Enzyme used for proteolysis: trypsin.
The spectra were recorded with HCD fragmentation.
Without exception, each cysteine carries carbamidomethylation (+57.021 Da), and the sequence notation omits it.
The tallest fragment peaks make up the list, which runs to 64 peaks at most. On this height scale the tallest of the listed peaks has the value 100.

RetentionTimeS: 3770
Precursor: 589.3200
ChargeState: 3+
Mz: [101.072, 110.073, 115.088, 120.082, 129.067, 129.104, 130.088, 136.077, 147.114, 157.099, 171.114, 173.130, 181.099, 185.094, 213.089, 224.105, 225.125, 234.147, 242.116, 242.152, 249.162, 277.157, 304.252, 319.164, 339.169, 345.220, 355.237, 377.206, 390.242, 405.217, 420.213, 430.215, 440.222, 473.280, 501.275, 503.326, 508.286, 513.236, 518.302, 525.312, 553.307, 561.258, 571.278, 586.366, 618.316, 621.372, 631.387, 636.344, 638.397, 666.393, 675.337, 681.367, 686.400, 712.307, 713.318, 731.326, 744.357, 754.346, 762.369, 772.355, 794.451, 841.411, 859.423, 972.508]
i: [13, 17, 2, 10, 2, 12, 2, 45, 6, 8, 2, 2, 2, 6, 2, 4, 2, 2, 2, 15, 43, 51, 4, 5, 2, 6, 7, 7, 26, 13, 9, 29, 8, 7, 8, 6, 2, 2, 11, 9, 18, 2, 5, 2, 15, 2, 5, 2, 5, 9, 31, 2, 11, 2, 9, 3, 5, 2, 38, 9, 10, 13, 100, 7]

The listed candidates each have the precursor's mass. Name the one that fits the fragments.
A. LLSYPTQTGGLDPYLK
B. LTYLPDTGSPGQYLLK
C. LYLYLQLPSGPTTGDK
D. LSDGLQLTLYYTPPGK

Choice C (LYLYLQLPSGPTTGDK).

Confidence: 0.99
Peaks accounted for:
imm(Q) 101.072
y1-H2O 129.104
y1-NH3 130.088
imm(Y) 136.077
y1 147.114
internal PS-CO 157.099
internal PS 185.094
internal PSG-H2O 224.105
internal PSG 242.116
internal LQ 242.152
a2 249.162
b2 277.157
y3 319.164
internal PSGP 339.169
internal LQL 355.237
b3 390.242
internal YLQ 405.217
y4 420.213
y9++ 430.215
internal YLY 440.222
internal LYLQ 518.302
a4 525.312
b4 553.307
y6 618.316
a5 638.397
b5 666.393
y7 675.337
y8-H2O 744.357
y8 762.369
b6 794.451
y9-H2O 841.411
y9 859.423
y10 972.508